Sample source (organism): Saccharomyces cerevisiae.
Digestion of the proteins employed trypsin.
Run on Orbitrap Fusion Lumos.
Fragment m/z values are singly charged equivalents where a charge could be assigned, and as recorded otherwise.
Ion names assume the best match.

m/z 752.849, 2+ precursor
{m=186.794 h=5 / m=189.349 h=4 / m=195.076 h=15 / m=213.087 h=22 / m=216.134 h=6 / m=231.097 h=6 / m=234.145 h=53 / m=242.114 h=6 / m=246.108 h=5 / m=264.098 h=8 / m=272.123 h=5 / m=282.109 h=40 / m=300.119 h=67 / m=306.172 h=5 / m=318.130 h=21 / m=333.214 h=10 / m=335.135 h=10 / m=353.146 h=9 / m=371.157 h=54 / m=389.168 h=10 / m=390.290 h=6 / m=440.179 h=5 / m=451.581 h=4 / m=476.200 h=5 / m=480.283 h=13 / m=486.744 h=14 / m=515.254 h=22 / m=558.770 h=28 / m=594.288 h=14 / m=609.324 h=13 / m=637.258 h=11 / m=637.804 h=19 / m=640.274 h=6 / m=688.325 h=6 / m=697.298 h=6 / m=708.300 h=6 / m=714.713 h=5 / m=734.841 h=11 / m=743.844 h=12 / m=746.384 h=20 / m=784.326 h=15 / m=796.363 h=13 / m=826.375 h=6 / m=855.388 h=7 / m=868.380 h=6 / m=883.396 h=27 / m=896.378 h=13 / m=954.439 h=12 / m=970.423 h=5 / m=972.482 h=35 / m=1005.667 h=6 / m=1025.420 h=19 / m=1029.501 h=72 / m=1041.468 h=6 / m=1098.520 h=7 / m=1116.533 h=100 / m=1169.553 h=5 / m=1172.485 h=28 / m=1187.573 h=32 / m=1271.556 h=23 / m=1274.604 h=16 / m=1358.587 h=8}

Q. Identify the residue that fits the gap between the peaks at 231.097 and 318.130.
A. The two peaks differ by 87.033; this matches serine (S), residue mass 87.032.

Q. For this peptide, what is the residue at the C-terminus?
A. Lysine, written K.

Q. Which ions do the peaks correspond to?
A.
y2 +SK: 234.145
y3 +V: 333.214
y4 +F: 480.283
y5 +E: 609.324
y6 +H: 746.384
y8 +PE: 972.482
y8++: 486.744
y9 +G: 1029.501
y9++: 515.254
y10 +S: 1116.533
y10++: 558.770
y11 +A: 1187.573
y11++: 594.288
y12 +S: 1274.604
y12++: 637.804
y13++ +T: 688.325
b2 +(+42.01)-ST: 231.097
b3 +S: 318.130
b4 +A: 389.168
b5 +S: 476.200
b9: 896.378
b10 +E: 1025.420
b11 +F: 1172.485
b12 +V: 1271.556
b13 +S: 1358.587
y2-H2O: 216.134
y10-H2O: 1098.520
y11-H2O: 1169.553
b2-H2O: 213.087
b3-H2O: 300.119
b4-H2O: 371.157
a9: 868.380
precursor-H2O++: 743.844
internal SGP: 242.114
internal SAS: 246.108
internal PEHEF: 640.274

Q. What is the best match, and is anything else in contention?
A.
* (+42.01)-STSASGPEHEFVSK [almost certain, 99%]